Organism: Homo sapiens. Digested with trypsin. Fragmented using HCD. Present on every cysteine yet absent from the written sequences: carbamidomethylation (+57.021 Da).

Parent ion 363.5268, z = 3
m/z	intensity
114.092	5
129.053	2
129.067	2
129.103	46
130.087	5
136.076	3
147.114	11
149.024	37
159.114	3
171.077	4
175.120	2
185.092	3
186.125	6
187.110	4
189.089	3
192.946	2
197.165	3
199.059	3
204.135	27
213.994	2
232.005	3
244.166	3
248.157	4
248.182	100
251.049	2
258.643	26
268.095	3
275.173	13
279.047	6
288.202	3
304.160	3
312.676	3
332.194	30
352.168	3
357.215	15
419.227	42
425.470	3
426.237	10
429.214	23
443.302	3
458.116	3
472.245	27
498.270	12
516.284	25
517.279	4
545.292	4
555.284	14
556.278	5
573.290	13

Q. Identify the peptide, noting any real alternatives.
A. KLDDTPSGAGK
Conf.: near certain, 99%

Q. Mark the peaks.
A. 129.067 = internal-GA | 129.103 = y1-H2O | 130.087 = y1-NH3 | 147.114 = y1 | 185.092 = internal-PS | 186.125 = y2-H2O | 187.110 = y2-NH3 | 204.135 = y2 | 258.643 = y6++ | 275.173 = y3 | 332.194 = y4 | 357.215 = b3 | 419.227 = y5 | 472.245 = b4 | 498.270 = y6-H2O | 516.284 = y6 | 545.292 = a5 | 555.284 = b5-H2O | 573.290 = b5

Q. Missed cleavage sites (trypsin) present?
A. 1, after K1.

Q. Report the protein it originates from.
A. Chromobox protein homolog 8 (CBX8, Q9HC52), residues 230 to 240.